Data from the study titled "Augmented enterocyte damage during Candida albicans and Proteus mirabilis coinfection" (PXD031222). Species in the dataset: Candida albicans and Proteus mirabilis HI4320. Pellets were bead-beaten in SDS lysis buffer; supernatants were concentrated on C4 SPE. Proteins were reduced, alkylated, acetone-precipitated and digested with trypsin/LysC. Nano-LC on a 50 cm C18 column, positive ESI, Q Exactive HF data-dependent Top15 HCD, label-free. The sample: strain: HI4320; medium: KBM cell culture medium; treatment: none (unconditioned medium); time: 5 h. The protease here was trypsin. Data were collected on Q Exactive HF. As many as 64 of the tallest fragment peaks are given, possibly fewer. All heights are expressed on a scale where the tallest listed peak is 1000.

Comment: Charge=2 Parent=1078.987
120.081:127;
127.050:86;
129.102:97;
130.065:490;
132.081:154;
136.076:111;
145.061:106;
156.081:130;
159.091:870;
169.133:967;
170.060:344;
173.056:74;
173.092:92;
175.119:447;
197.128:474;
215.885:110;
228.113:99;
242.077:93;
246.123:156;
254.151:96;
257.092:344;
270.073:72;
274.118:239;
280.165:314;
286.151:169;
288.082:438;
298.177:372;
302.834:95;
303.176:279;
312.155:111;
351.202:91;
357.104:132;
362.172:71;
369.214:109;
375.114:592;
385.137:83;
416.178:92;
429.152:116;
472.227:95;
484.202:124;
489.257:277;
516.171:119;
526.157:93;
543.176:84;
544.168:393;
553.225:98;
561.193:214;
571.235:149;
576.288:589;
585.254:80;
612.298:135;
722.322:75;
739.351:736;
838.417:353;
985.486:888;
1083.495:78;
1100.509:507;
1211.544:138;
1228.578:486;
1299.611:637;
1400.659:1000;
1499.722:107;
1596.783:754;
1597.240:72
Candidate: WSN(+0.98)GDPVTAQDFVYSWQR 95%
Modifications: deamidation on N3
Chemical formula: C98H133N25O31
Share of listed intensity explained: 81%
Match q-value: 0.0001
Protein: Periplasmic oligopeptide-binding protein OppA (oppA, B4EXB0)
Location: 109-126
Protein's organism: Proteus mirabilis
Observed mass: 2155.959 Da
Stretches of unproven order: W1-S2, N3-D5
Annotation: 1400.659 (y11); 169.133 (int(PV-CO)); 985.486 (y7); 159.091 (Imm-W); 1596.783 (y13); 739.351 (y5); 1299.611 (y10); 375.114 (int(SN(+0.98)GD)); 576.288 (y4); 1100.509 (y8); 1228.578 (y9); 197.128 (int(PV)); 175.119 (y1); 288.082 (int(N(+0.98)GD)); 544.168 (b5-NH3); 298.177 (int(PVT)); 838.417 (y6); 280.165 (int(PVT-H2O)); 303.176 (y2); 489.257 (y3); 274.118 (b2); 561.193 (b5); 286.151 (y2-NH3); 246.123 (a2); 1211.544 (y9-NH3); 612.298 (int(PVTAQD)); 120.081 (Imm-F); 136.076 (Imm-Y); 312.155 (int(DPV)); 369.214 (int(PVTA)); 1499.722 (y12); 145.061 (int(N(+0.98)G-CO)); 472.227 (y3-NH3); 416.178 (int(TAQD)); 173.092 (int(TA)); 543.176 (b5-H2O); 385.137 (int(N(+0.98)GDP)); 1083.495 (y8-NH3); 722.322 (y5-NH3); 173.056 (int(N(+0.98)G)); 362.172 (int(DFV))